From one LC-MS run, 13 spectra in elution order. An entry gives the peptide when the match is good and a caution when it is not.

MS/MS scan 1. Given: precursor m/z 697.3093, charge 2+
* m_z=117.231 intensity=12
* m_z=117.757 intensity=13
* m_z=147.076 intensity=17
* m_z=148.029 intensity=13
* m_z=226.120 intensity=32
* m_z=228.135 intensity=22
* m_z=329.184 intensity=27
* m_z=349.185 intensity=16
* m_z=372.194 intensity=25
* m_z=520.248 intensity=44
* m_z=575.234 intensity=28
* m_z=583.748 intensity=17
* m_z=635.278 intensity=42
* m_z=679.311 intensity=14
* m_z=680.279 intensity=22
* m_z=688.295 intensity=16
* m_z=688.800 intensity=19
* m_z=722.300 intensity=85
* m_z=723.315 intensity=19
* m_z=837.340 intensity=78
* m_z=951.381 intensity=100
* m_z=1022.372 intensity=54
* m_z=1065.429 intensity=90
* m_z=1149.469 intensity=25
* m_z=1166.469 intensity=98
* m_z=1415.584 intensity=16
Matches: {"AGVTNNDSDGNSSR": "90%"}
Mods: none
Bonds covered: 8 of 13
Protein match: Aldehyde ferredoxin oxidoreductase (GFC01_00320, A0A6N7IN37)
Measured neutral mass: 1392.604 Da
Residues the ladder does not order: A1-V3, G10-N11, S12-R14
Ion assignments: 349.185 = y3; 520.248 = y5; 635.278 = y6; 722.300 = y7; 837.340 = y8; 951.381 = y9; 1065.429 = y10; 1166.469 = y11; 583.748 = y11++; 228.135 = b3; 329.184 = b4; 575.234 = y11-NH3++; 688.295 = p-H2O++; 688.800 = p-NH3++

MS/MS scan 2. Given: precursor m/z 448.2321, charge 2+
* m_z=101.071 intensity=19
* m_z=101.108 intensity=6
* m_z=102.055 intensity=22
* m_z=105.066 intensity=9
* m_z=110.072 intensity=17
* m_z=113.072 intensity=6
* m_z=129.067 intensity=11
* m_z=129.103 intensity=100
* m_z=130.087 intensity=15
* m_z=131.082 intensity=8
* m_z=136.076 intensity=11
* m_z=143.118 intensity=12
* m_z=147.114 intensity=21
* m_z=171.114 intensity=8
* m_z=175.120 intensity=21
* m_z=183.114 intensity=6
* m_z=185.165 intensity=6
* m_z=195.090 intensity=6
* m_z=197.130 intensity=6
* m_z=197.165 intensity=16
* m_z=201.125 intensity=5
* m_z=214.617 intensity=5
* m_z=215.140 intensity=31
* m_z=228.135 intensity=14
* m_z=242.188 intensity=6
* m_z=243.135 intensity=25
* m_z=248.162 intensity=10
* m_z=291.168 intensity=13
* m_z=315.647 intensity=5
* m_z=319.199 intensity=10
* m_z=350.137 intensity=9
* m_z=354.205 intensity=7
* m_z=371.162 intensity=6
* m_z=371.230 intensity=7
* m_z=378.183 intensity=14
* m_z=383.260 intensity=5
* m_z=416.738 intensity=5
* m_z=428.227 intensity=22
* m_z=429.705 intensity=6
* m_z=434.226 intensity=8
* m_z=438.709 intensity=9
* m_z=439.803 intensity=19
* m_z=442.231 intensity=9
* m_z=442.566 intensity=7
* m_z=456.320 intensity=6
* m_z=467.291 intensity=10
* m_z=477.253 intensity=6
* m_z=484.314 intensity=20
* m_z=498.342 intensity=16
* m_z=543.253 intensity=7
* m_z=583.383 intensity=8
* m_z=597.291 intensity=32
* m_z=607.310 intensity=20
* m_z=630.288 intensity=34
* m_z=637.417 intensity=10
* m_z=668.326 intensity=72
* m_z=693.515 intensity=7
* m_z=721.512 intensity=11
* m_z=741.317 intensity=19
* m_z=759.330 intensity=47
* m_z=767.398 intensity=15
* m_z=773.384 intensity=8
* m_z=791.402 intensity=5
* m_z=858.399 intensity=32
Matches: {"GAVAYDATK": "99%"}
Mods: none
Bonds covered: 7 of 8
Protein match: Putative adenylylsulfate reductase-associated electron transfer protein QmoB (SAMN02745219_03060, A0A1M6L585)
Measured neutral mass: 894.450 Da
Residues the ladder does not order: G1-A2
Ion assignments: 147.114 = y1; 248.162 = y2; 319.199 = y3; 434.226 = y4; 597.291 = y5; 668.326 = y6; 767.398 = y7; 129.067 = b2; 228.135 = b3; 129.103 = y1-H2O; 130.087 = y1-NH3; 630.288 = b7-H2O; 101.071 = a2; 350.137 = int. AYD; 101.108 = imm. K; 136.076 = imm. Y

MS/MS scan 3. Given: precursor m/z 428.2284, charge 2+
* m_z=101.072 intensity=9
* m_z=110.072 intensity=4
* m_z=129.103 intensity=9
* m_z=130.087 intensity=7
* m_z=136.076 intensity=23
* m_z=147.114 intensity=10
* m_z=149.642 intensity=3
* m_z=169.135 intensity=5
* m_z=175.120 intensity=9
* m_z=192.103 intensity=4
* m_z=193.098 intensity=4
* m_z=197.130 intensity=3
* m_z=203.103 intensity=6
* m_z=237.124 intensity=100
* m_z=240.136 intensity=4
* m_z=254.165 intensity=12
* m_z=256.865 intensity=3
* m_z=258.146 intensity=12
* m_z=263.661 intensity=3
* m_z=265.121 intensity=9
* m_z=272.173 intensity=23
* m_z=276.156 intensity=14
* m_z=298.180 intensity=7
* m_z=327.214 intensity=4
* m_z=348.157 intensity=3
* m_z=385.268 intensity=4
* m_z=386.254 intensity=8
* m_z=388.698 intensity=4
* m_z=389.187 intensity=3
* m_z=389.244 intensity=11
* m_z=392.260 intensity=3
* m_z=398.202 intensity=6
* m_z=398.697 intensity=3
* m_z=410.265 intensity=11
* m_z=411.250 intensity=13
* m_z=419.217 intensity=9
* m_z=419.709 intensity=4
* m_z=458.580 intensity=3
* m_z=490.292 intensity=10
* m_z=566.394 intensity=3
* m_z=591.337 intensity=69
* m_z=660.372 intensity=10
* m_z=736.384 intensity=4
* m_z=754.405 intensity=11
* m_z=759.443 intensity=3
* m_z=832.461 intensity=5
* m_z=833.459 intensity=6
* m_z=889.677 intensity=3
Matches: {"TYTTIEK": "99%"}
Mods: none
Bonds covered: 6 of 6
Protein match: DRTGG domain-containing protein (SAMN02745219_01242, A0A1M6EMC6)
Measured neutral mass: 854.442 Da
Residues the ladder does not order: none
Ion assignments: 147.114 = y1; 276.156 = y2; 389.244 = y3; 490.292 = y4; 591.337 = y5; 754.405 = y6; 265.121 = b2; 129.103 = y1-H2O; 130.087 = y1-NH3; 258.146 = y2-H2O; 736.384 = y6-H2O; 348.157 = b3-H2O; 237.124 = a2; 203.103 = int. TT; 136.076 = imm. Y

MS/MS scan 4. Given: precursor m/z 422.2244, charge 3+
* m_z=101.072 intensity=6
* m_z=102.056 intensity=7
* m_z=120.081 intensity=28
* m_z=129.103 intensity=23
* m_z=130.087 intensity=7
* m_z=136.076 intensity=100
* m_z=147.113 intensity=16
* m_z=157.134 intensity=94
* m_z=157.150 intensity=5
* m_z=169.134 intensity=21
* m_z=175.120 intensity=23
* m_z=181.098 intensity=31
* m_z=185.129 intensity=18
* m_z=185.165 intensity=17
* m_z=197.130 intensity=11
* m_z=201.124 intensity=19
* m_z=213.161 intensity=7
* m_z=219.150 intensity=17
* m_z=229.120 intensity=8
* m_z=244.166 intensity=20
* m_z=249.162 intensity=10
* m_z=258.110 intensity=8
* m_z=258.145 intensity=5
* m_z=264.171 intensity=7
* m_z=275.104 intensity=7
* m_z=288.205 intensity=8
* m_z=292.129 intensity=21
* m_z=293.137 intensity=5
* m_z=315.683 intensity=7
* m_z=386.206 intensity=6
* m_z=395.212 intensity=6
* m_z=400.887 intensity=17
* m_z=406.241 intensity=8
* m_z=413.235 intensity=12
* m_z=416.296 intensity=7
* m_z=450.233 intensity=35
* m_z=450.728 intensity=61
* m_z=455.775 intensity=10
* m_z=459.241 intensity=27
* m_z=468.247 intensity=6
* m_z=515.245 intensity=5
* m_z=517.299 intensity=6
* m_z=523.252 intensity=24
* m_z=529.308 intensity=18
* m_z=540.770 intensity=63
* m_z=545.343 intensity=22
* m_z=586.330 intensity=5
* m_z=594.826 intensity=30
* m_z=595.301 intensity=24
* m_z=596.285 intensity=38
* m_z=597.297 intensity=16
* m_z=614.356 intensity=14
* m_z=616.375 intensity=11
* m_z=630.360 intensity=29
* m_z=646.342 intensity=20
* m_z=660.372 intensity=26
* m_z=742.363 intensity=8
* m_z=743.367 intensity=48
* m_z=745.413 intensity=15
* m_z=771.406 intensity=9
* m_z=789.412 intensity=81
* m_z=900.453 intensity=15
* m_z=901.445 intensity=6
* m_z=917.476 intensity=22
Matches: {"ALYQEDRD[+14.0157]LK": "65%", "ALYQEDR[+14.0157]DLK": "20%"}
These differ only in where the modification sits.
Protein match: 2Fe-2S iron-sulfur cluster binding domain-containing protein (GFC01_00605, A0A6N7IMA9)
Measured neutral mass: 1263.651 Da
Ion assignments for the leading candidate: 147.113 = y1; 545.343 = y4; 660.372 = y5; 789.412 = y6; 395.212 = y6++; 917.476 = y7; 459.241 = y7++; 540.770 = y8++; 185.129 = b2; 129.103 = y1-H2O; 130.087 = y1-NH3; 264.171 = y4-H2O++; 771.406 = y6-H2O; 386.206 = y6-H2O++; 900.453 = y7-NH3; 450.233 = y7-H2O++; 450.728 = y7-NH3++; 157.134 = a2; 258.110 = int. QE; 292.129 = int. YQ; 101.072 = imm. Q; 102.056 = imm. E; 136.076 = imm. Y

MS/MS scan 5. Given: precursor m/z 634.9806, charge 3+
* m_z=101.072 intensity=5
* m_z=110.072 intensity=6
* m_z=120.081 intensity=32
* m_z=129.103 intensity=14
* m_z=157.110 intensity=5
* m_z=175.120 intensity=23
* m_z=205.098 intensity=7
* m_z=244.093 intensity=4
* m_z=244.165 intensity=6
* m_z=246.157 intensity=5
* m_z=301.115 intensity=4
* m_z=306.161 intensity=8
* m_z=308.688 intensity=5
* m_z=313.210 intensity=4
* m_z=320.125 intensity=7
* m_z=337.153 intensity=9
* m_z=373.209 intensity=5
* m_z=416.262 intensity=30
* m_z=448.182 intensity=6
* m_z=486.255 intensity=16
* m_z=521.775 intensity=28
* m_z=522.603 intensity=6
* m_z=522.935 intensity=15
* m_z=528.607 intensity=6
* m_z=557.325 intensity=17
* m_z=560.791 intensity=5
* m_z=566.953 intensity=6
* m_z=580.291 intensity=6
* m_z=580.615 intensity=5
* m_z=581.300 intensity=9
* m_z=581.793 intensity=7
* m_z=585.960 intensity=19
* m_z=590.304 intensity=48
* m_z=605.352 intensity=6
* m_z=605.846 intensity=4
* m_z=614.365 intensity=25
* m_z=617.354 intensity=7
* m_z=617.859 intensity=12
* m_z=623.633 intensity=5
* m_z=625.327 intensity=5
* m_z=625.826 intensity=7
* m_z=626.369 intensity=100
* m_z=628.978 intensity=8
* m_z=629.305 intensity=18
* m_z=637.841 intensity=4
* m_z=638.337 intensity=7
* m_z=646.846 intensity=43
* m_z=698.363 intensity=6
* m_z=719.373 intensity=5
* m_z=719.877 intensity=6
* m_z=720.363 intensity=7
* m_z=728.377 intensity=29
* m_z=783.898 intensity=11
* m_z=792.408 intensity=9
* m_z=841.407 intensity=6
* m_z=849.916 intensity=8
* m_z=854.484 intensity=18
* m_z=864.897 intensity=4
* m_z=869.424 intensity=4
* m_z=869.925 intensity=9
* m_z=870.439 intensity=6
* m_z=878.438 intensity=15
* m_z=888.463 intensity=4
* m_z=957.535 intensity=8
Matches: not identified
Measured neutral mass: 1901.920 Da

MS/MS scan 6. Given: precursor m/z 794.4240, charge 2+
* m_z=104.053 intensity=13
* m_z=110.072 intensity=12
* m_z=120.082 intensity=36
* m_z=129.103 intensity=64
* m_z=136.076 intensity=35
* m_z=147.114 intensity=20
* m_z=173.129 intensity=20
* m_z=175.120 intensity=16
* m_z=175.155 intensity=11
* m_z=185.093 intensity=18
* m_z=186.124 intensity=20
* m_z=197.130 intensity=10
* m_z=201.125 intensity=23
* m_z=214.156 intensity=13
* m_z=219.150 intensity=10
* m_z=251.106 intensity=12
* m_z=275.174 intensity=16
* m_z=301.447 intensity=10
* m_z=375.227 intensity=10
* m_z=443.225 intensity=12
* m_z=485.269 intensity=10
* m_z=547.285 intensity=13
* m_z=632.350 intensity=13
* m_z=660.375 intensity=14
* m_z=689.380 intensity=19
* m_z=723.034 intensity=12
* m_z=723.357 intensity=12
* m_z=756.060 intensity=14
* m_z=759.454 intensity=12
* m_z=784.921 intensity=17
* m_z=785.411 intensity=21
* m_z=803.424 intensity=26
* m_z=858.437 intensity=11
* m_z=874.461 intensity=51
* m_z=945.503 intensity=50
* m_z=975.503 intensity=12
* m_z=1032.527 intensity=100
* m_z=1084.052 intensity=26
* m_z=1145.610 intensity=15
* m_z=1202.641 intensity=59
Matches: {"SLGQGLSAANGMALAAR": "99%"}
Mods: none
Bonds covered: 10 of 16
Protein match: Transketolase (SAMN02745219_00565, A0A1M6C1U9)
Measured neutral mass: 1586.833 Da
Residues the ladder does not order: S1-L2, G3-Q4, M12-A16
Ion assignments: 175.120 = y1; 632.350 = y6; 689.380 = y7; 803.424 = y8; 874.461 = y9; 945.503 = y10; 1032.527 = y11; 1145.610 = y12; 1202.641 = y13; 201.125 = b2; 443.225 = b5; 785.411 = b9; 173.129 = a2; 104.053 = imm. M

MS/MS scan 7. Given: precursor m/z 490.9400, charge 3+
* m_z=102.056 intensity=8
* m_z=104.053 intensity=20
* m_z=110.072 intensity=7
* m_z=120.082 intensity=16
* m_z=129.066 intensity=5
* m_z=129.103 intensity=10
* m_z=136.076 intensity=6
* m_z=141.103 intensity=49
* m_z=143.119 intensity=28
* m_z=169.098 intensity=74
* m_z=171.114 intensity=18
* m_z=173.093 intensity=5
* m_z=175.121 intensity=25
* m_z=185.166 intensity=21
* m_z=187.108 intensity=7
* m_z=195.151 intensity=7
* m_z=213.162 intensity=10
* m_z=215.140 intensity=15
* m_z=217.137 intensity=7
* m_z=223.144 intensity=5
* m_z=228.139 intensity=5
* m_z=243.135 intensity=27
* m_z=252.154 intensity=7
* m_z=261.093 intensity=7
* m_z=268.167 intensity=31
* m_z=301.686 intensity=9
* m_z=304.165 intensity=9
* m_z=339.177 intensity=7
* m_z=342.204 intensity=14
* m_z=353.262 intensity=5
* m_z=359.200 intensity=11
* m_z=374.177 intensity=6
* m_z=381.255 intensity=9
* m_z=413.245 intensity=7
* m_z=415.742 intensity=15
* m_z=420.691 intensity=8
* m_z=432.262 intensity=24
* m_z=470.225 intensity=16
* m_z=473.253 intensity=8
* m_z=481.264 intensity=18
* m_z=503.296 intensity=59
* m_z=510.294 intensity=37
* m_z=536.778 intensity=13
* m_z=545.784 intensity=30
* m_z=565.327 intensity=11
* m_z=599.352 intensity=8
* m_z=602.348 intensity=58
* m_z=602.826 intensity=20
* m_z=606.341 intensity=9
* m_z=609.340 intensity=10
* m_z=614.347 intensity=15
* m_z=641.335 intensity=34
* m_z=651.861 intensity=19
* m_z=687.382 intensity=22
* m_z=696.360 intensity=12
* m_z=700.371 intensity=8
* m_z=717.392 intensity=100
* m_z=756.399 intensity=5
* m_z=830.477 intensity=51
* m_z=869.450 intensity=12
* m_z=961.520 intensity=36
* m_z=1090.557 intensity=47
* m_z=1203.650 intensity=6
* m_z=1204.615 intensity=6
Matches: {"PAVLEMIDVAKER": "99%"}
Mods: none
Bonds covered: 12 of 12
Protein match: Carbon monoxide dehydrogenase (SAMN02745219_00985, A0A1M6DNM0)
Measured neutral mass: 1469.798 Da
Residues the ladder does not order: none
Ion assignments: 175.121 = y1; 304.165 = y2; 432.262 = y3; 503.296 = y4; 252.154 = y4++; 301.686 = y5++; 717.392 = y6; 359.200 = y6++; 830.477 = y7; 415.742 = y7++; 961.520 = y8; 481.264 = y8++; 1090.557 = y9; 545.784 = y9++; 1203.650 = y10; 651.861 = y11++; 687.382 = y12++; 169.098 = b2; 268.167 = b3; 381.255 = b4; 510.294 = b5; 641.335 = b6; 869.450 = b8; 700.371 = y6-NH3; 536.778 = y9-H2O++; 141.103 = a2; 143.119 = int. AV-CO; 171.114 = int. AV; 185.166 = int. VL-CO; 213.162 = int. VL; 215.140 = int. LE-CO; 243.135 = int. LE; 261.093 = int. EM; 342.204 = int. VLE; 374.177 = int. LEM; 413.245 = int. AVLE; 102.056 = imm. E; 104.053 = imm. M

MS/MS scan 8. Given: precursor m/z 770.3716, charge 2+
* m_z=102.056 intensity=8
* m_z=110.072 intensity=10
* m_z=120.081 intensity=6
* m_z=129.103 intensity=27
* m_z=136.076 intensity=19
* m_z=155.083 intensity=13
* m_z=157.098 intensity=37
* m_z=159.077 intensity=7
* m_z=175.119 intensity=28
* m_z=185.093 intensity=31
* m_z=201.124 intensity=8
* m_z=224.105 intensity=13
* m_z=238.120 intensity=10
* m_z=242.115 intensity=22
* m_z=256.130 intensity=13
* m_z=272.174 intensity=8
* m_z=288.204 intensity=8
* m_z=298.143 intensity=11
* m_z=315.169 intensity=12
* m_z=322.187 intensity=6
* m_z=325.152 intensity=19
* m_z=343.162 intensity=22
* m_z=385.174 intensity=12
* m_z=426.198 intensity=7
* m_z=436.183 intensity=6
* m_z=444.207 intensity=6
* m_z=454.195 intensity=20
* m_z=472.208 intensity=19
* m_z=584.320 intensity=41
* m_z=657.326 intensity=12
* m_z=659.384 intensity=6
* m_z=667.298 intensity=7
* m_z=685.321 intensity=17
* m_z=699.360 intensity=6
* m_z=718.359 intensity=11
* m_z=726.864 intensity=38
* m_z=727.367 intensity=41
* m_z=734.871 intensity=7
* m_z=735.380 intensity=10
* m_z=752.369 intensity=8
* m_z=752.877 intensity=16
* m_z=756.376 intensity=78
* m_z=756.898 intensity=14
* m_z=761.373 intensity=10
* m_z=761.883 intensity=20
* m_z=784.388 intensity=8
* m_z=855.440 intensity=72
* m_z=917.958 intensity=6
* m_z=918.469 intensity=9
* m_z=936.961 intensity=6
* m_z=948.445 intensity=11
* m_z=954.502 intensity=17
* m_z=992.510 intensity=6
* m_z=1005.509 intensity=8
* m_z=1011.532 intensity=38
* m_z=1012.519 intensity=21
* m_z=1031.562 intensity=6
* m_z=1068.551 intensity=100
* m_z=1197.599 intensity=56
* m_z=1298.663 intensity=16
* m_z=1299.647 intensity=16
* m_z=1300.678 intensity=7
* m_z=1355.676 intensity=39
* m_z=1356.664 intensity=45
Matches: {"SPGTEGGVVGDYVFR": "90%"}
Mods: none
Bonds covered: 13 of 14
Protein match: DNA mismatch repair protein MutL (mutL, A0A1M6BMI6)
Measured neutral mass: 1538.729 Da
Residues the ladder does not order: Y12-V13
Ion assignments: 175.119 = y1; 322.187 = y2; 584.320 = y4; 699.360 = y5; 756.376 = y6; 855.440 = y7; 954.502 = y8; 1011.532 = y9; 1068.551 = y10; 1197.599 = y11; 1298.663 = y12; 1355.676 = y13; 726.864 = y14++; 185.093 = b2; 242.115 = b3; 343.162 = b4; 472.208 = b5; 685.321 = b8; 784.388 = b9; 718.359 = y14-NH3++; 224.105 = b3-H2O; 325.152 = b4-H2O; 454.195 = b5-H2O; 667.298 = b8-H2O; 157.098 = a2; 315.169 = a4; 657.326 = a8; 761.373 = p-H2O++; 155.083 = int. PG; 159.077 = int. GT; 238.120 = int. PGT-H2O; 256.130 = int. PGT; 385.174 = int. PGTE; 102.056 = imm. E; 120.081 = imm. F; 136.076 = imm. Y; 727.367 = y14++ M+1

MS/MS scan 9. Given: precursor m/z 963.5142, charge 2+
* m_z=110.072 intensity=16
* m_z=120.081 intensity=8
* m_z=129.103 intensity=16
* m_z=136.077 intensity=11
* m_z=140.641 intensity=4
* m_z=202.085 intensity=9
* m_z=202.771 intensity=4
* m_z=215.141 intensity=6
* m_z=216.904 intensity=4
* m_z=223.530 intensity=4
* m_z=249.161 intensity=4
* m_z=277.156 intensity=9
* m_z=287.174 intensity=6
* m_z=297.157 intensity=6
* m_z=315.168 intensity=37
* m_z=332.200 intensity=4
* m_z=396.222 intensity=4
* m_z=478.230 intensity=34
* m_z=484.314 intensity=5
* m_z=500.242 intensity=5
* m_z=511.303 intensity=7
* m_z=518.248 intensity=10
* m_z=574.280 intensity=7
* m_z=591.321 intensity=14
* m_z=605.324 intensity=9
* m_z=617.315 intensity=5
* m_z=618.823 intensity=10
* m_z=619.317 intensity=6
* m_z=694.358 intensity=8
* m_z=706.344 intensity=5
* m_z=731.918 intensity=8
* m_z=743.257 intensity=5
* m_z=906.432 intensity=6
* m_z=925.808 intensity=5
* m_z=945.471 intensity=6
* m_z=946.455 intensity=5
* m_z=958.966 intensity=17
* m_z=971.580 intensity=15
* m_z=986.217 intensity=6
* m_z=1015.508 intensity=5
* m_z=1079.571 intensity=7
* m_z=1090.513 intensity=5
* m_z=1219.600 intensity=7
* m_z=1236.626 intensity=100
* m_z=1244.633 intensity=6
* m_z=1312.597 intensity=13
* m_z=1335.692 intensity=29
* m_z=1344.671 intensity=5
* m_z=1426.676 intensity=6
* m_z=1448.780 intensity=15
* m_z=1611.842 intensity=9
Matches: {"NSLYIVPEELEQHNLK": "90%"}
Mods: none
Bonds covered: 6 of 15
Protein match: 2-oxoglutarate ferredoxin oxidoreductase subunit alpha (SAMN02745219_02230, A0A1M6I7F4)
Measured neutral mass: 1925.014 Da
Residues the ladder does not order: N1-S2, P7-Q12, H13-K16
Ion assignments: 511.303 = y4; 1236.626 = y10; 618.823 = y10++; 1335.692 = y11; 1448.780 = y12; 1611.842 = y13; 202.085 = b2; 315.168 = b3; 478.230 = b4; 591.321 = b5; 129.103 = y1-H2O; 1219.600 = y10-NH3; 297.157 = b3-H2O; 574.280 = b5-NH3; 287.174 = a3; 249.161 = int. LY-CO; 277.156 = int. LY; 110.072 = imm. H; 136.077 = imm. Y

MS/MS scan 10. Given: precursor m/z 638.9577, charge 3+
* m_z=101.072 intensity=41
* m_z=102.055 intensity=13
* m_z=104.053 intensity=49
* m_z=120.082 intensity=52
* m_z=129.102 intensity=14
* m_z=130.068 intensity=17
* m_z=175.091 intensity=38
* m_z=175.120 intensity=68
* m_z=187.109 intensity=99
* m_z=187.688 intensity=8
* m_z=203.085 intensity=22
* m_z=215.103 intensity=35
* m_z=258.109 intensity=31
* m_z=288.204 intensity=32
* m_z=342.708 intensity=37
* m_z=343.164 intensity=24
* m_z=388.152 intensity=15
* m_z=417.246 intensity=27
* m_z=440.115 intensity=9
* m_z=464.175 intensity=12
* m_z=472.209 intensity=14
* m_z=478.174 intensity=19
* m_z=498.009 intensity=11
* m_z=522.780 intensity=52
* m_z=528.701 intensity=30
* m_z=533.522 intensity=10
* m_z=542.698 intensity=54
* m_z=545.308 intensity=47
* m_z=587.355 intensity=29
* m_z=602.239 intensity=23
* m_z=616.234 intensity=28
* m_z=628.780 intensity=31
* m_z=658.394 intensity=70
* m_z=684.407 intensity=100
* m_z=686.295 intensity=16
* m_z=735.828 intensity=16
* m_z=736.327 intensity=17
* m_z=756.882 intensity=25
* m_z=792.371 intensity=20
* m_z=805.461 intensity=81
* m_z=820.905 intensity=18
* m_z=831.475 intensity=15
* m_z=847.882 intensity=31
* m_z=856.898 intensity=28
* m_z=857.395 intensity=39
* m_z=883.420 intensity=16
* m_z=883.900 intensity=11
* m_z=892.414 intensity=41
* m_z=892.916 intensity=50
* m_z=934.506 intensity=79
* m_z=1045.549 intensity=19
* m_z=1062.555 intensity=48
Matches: {"MAELVDEEEFPGLLER + a calcium ion in place of two protons (+37.947 Da) (site open)": "90%"}
Protein match: Adenylosuccinate synthetase (purA, A0A1M6D4E7)
Measured neutral mass: 1913.851 Da
Ion assignments: 175.120 = y1; 417.246 = y3; 587.355 = y5; 684.407 = y6; 342.708 = y6++; 831.475 = y7; 628.780 = y10++; 686.295 = y11++; 735.828 = y12++; 792.371 = y13++; 856.898 = y14++; 892.414 = y15++; 203.085 = b2; 847.882 = y14-H2O++; 883.900 = y15-NH3++; 175.091 = a2; 102.055 = imm. E; 104.053 = imm. M; 120.082 = imm. F; 736.327 = y12++ M+1; 857.395 = y14++ M+1; 892.916 = y15++ M+1

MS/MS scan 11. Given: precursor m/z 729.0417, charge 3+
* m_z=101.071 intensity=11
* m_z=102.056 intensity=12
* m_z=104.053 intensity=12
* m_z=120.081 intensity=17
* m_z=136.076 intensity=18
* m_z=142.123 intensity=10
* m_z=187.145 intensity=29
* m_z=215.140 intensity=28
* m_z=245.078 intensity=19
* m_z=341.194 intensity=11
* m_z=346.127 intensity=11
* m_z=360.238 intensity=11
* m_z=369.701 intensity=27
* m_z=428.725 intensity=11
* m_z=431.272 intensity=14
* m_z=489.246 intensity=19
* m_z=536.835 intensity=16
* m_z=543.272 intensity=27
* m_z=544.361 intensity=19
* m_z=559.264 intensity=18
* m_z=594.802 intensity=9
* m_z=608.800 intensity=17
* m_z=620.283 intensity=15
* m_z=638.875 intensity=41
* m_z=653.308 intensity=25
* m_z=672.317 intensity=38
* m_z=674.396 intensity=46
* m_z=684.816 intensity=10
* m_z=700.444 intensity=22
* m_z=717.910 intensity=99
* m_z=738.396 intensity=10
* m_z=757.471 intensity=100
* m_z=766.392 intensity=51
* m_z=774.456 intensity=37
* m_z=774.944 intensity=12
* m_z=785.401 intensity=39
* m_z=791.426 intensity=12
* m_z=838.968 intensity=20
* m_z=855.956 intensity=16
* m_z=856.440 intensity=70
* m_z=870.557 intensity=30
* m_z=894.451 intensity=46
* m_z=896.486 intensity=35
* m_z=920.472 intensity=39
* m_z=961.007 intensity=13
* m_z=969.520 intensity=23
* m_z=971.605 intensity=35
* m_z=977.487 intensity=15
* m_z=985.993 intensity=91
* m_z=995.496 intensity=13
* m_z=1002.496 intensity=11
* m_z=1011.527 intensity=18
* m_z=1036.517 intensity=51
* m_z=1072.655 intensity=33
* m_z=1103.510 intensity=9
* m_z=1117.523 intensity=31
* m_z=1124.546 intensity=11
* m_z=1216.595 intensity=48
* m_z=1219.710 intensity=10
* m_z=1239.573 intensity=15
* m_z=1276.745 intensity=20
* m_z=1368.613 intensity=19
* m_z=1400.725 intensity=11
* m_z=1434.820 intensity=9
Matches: unknown
Measured neutral mass: 2184.103 Da

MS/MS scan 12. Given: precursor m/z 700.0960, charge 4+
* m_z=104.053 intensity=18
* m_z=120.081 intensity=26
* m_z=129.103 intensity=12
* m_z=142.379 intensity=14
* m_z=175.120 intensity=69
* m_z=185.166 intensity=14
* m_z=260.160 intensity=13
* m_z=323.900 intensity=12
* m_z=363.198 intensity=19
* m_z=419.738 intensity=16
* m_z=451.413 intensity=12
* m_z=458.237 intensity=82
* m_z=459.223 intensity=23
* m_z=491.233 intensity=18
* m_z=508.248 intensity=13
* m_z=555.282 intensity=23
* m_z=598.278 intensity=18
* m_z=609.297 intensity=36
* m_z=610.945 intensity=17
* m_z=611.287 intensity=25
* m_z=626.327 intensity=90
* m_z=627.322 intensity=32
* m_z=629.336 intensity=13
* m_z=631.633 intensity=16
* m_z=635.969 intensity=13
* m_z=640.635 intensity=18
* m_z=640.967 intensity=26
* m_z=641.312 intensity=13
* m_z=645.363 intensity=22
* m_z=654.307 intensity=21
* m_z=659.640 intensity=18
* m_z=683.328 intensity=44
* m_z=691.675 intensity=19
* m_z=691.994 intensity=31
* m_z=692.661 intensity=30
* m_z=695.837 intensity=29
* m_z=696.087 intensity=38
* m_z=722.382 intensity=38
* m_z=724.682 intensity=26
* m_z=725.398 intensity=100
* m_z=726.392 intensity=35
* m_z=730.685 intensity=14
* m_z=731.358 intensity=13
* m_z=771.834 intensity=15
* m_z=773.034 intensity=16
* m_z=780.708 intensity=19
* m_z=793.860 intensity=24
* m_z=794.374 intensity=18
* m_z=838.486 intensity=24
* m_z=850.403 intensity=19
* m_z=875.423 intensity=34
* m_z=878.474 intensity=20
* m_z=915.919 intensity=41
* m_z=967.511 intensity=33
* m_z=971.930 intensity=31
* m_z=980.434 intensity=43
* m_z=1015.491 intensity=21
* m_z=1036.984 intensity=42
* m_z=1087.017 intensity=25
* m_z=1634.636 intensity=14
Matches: {"RSVDPAVLEMIDVAQEQGVITAFDR, carrying a calcium ion in place of two protons (+37.947 Da) at an undetermined site": "90%"}
Protein match: Carbon monoxide dehydrogenase (SAMN02745219_00981, A0A1M6DNC7)
Measured neutral mass: 2796.355 Da
Ion assignments: 175.120 = y1; 508.248 = y4; 609.297 = y5; 722.382 = y6; 878.474 = y8; 793.860 = y14++; 850.403 = y15++; 915.919 = y16++; 980.434 = y17++; 1036.984 = y18++; 458.237 = b4; 555.282 = b5; 626.327 = b6; 725.398 = b7; 363.198 = b7++; 838.486 = b8; 419.738 = b8++; 967.511 = b9; 491.233 = y4-NH3; 971.930 = y17-NH3++; 695.837 = p-NH3++++; 104.053 = imm. M; 120.081 = imm. F; 696.087 = p-NH3++++ M+1

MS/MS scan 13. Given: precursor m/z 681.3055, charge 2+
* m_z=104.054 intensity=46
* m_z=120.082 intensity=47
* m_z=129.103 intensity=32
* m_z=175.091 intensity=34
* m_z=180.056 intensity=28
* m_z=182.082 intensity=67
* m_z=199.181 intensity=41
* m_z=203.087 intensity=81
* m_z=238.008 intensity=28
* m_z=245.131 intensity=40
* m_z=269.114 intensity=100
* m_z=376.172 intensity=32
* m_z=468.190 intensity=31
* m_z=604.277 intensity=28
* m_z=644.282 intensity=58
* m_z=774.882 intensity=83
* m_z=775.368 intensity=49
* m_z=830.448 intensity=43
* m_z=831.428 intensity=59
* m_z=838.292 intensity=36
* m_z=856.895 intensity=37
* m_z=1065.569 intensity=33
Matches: {"AMVIGDMPFMSY": "75%"}
Measured neutral mass: 1360.596 Da
Ion assignments: 182.082 = y1; 269.114 = y2; 644.282 = y5; 203.087 = b2; 175.091 = a2; 245.131 = int. PF; 376.172 = int. MPF; 104.054 = imm. M; 120.082 = imm. F

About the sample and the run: organism=Desulfofundulus sp. TPOSR. Experimental condition: strain: TPOSR (DSM 110707); genome: GCF_011393055.1; material: cells; treatment: lactate (20 mM) as electron donor; time: mid-exponential phase. Proteins were cut into peptides with trypsin. Tandem mass spectra were obtained on Orbitrap Exploris 480 by means of HCD fragmentation.